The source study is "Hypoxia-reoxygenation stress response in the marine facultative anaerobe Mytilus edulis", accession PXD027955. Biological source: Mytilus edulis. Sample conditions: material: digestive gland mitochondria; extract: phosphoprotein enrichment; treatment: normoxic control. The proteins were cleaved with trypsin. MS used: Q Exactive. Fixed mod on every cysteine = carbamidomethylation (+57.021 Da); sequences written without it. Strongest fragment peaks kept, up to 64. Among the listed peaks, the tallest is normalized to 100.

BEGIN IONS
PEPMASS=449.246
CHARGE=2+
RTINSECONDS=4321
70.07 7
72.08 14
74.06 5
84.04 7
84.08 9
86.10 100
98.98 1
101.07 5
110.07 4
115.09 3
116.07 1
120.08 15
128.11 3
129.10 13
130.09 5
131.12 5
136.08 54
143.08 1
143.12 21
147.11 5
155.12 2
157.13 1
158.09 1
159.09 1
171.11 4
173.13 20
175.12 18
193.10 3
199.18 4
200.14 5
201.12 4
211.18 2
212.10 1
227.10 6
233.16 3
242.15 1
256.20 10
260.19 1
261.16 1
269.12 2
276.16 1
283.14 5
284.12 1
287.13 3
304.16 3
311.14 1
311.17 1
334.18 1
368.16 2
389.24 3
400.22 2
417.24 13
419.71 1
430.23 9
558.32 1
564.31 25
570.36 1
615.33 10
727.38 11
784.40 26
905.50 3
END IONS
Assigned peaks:
175.12	y1
304.16	y2
417.24	y3
564.31	y4
727.38	y5
784.40	y6
171.11	b2
334.18	b3
158.09	y1-NH3
287.13	y2-NH3
400.22	y3-NH3
143.12	a2
233.16	int(FI-CO)
261.16	int(FI)
283.14	int(YF-CO)
311.14	int(YF)
368.16	int(GYF)
84.04	imm(E-H2O)
86.10	imm(L/I)
120.08	imm(F)
136.08	imm(Y)
Peptide: LGYFIER - firm, 99%
Formula: C43H64N10O11; Calculated mass: 896.4756 Da; Bonds covered: 6 of 6; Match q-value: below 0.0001; Protein match: BTB domain-containing protein (MEDL_69109, A0A8S3VSS4); Protein positions: 385-391; Species: Mytilus edulis